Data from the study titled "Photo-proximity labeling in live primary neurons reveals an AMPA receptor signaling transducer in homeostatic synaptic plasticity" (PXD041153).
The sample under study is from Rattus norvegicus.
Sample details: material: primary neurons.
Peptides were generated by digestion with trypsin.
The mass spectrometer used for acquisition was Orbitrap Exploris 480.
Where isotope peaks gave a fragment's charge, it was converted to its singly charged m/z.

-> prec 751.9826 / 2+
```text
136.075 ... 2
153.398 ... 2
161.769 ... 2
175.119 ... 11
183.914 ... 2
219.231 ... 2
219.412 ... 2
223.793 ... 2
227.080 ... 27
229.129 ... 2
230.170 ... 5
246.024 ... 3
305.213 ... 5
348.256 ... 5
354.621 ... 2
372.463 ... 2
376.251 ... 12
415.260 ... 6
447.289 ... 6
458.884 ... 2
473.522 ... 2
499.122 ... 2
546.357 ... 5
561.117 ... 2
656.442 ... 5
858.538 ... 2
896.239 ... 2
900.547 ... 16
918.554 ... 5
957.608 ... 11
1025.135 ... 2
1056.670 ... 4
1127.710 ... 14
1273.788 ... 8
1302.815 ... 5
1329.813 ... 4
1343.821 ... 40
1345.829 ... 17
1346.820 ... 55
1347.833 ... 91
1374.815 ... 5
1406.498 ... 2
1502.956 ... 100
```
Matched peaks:
mz,ion
175.119,y1 +R
656.442,y6
858.538,y8 +TT
957.608,y9 +V
1056.670,y10 +V
1127.710,y11 +A
376.251,b1 +[TMTpro]-A
447.289,b2 +A
546.357,b3 +V
918.554,b7
229.129,y2-NH3
900.547,b7-H2O
348.256,a1
1502.956,precursor
305.213,tag ion
Peptide call: [TMTpro]-AAVVTTAILIAR
Reliability: 0.99
Modifications: a TMTpro tag on the N-terminus
Precursor mass error: -0.7 ppm
Share of listed intensity explained: 40%
Protein match: Glia-derived nexin (Serpine2, P07092)
Position in protein: 353-364
Species: Rattus norvegicus
Measured neutral mass: 1501.951 Da
Order taken from the database: I8-A11